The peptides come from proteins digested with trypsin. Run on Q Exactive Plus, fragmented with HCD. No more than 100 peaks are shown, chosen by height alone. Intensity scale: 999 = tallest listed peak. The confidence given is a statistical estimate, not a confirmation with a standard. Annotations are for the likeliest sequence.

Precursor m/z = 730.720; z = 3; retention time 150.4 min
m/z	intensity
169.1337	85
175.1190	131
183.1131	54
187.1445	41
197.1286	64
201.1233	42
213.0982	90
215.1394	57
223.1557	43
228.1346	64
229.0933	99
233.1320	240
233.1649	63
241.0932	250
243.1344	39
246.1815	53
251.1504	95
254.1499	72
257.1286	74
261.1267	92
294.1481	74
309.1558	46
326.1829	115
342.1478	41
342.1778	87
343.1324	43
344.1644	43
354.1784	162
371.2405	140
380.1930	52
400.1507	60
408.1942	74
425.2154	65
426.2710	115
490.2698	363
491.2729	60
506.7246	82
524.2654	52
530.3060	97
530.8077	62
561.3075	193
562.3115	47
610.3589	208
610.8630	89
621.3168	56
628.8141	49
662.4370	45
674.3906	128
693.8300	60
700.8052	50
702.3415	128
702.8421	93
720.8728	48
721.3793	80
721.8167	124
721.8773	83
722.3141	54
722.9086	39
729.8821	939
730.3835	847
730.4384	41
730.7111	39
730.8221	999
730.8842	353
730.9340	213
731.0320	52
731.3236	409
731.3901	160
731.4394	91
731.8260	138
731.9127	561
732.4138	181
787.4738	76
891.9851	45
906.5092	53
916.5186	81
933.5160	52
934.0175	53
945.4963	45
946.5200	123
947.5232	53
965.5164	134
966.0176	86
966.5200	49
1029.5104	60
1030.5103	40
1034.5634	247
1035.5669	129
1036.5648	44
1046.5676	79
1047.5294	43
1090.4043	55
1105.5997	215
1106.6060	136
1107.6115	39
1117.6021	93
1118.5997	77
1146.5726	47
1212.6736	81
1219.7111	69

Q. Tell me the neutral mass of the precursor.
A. A neutral mass of 2189.138 Da follows from (m/z − 1.00728) × 3.

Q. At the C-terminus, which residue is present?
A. It is lysine (K).

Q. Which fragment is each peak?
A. b2-CH4SO+ at 197.1286, a2+ at 233.1320, b2+ at 261.1267, y2+ at 294.1481, internal LNN at 342.1778, internal PVM[Oxidation] at 344.1644, b3+ at 408.1942, y4-CH4SO+ at 426.2710, y4+ at 490.2698, y4+ isotope at 491.2729, y5+ at 561.3075, y5+ isotope at 562.3115, b5+ at 621.3168, b11-H2O++ at 628.8141, y6+ at 674.3906, b12-NH3++ at 693.8300, b12++ at 702.3415, b12++ isotope at 702.8421, y7+ at 787.4738, y16++ at 891.9851, y8+ at 916.5186, y17-CH4SO++ at 933.5160, y17-CH4SO++ isotope at 934.0175, b8+ at 945.4963, y17++ at 965.5164, y17++ isotope at 966.0176, y17++ 2nd isotope at 966.5200, b10+ at 1146.5726

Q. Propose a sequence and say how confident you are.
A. M[Oxidation]LFGRPLNNSQELLAPVM[Oxidation]K
Certainty: 99%